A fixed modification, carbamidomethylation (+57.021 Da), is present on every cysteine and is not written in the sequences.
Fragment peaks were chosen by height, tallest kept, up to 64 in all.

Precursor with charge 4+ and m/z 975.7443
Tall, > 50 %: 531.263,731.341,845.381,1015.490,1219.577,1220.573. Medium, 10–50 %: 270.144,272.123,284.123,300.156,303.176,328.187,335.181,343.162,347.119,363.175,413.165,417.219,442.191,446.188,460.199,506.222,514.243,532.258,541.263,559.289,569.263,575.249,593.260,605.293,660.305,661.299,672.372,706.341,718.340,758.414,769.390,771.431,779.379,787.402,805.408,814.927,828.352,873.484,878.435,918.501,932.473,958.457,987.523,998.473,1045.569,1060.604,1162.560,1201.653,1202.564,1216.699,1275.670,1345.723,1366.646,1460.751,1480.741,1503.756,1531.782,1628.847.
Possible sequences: unknown
Measured neutral mass: 3898.948 Da

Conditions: Proteolytic enzyme: trypsin. The fragmentation method was HCD.